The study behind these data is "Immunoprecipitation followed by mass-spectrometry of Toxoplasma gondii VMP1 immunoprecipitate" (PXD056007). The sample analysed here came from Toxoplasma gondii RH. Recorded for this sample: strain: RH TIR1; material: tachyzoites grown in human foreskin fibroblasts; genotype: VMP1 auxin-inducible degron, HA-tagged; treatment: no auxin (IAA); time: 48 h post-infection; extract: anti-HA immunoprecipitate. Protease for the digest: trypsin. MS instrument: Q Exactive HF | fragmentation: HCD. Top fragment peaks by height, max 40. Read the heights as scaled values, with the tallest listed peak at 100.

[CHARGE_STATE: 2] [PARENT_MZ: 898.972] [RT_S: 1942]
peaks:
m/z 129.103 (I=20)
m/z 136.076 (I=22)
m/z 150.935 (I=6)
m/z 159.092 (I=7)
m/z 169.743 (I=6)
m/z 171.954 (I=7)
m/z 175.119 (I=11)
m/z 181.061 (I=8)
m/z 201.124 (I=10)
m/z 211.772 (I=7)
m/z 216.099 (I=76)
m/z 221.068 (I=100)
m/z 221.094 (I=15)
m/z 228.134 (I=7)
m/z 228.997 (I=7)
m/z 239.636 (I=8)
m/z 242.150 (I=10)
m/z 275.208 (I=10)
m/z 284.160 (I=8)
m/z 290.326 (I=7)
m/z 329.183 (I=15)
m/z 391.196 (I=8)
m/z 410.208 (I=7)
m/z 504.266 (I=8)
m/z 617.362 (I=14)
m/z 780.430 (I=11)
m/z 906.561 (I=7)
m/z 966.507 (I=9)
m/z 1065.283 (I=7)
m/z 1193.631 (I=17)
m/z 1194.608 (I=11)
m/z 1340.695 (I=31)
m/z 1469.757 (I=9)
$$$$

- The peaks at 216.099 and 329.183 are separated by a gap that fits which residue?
  Here the gap is 113.084, a match for leucine or isoleucine (L/I) with its residue mass of 113.084.

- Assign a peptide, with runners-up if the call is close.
  TNIQFGGLWYLNDKK (secure)

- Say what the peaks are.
  y1-H2O: 129.103
imm. Y: 136.076
imm. W: 159.092
b2: 216.099
internal NI: 228.134
internal IQ: 242.150
y2: 275.208
b3: 329.183
internal YLN: 391.196
y5: 617.362
y6: 780.430
y7: 966.507
y10: 1193.631
y11: 1340.695

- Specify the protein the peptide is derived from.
  Eukaryotic porin protein (BN1205_049600, B9Q0Q9), residues 221 to 235.

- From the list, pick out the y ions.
  y2, y5, y6, y7, y10 and y11.